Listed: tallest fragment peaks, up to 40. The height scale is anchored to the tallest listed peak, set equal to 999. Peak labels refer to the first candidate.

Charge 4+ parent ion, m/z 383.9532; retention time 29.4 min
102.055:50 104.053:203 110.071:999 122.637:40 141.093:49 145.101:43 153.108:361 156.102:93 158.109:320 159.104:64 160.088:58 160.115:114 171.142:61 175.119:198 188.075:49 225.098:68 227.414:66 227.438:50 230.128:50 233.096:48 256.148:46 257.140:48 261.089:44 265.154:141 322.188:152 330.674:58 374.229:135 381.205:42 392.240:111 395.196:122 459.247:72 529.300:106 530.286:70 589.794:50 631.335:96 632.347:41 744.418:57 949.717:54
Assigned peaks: imm. E 102.06; imm. M 104.05; imm. H 110.07; y1 175.12; y3^2 230.13; int(ME-CO) 233.10; b2-H2O^2 256.15; int(ME) 261.09; b2^2 265.15; y2 322.19; b3^2 330.67; b1 392.24; b4^2 395.20; y3 459.25; b2 529.30; y4 530.29; y5 631.34; a3 632.35; y6 744.42
Peptide: [iTRAQ8plex]-SHMELTAHFR - almost certain
Modifications: an iTRAQ 8-plex tag on the N-terminus; Monoisotopic mass: 1531.7872 Da; Intensity explained: 60%; Bonds covered: 9 of 9; Observed mass: 1531.784 Da

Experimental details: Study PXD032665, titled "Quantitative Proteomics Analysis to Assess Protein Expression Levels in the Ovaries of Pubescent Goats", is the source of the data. Sample from Capra hircus. The sample: strain: Anhui white goat; material: ovary; itraq mix: prepubertal and pubertal ovaries. Digestion of the proteins employed trypsin. What were the spectra measured on? Q Exactive HF.